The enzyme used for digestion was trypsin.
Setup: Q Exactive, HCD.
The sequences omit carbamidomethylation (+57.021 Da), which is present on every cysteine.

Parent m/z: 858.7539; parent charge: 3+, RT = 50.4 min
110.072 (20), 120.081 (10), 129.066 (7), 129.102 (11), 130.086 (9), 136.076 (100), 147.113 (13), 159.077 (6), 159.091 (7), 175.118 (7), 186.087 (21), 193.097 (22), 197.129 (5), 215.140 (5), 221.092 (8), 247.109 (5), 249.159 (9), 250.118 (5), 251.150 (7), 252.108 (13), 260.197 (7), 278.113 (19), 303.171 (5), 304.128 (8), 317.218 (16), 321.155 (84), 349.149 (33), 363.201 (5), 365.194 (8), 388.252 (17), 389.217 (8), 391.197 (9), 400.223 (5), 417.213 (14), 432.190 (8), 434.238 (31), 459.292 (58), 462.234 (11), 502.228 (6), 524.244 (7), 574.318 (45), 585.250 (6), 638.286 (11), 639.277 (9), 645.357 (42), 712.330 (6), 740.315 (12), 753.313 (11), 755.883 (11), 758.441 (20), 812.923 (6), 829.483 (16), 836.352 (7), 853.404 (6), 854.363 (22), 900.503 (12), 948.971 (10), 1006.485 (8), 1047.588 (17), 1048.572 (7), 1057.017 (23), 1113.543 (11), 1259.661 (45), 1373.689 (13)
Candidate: AGGYLTDGTDLHNPDFAAIAN[Deamidated]AAGIK
Estimated confidence: 0.99
Other candidates: n/a
PTMs: deamidation on N21 | Theoretical neutral mass: 2573.2398 Da | Share of listed intensity explained: 81% | Observed mass: 2573.240 Da | Order taken from the database: A1-G2, G8-L11, P14-D15
Ions assigned: 136.08 imm. Y; 321.16 a4; 459.29 y5; 1259.66 y13; 574.32 y6; 645.36 y7; 349.15 b4; 434.24 a5; 1057.02 y21++; 193.10 internal-GY-CO; 186.09 b3; 110.07 imm. H; 758.44 y8; 278.11 internal-GGY; 388.25 y4; 1047.59 y11; 317.22 y3; 829.48 y9; 147.11 y1; 1373.69 y14; 252.11 internal-HN; 900.50 y10; 129.10 y1-H2O; 462.23 b5; 1113.54 y22++; 755.88 y15++; 120.08 imm. F; 948.97 y19++; 130.09 y1-NH3; 391.20 internal-GGYL; 221.09 internal-GY; 1006.49 y20++; 365.19 internal-LHN; 129.07 b2; 260.20 y2; 251.15 internal-LH; 159.08 internal-GT; 502.23 internal-PDFAA; 197.13 internal-LT-H2O; 215.14 internal-LT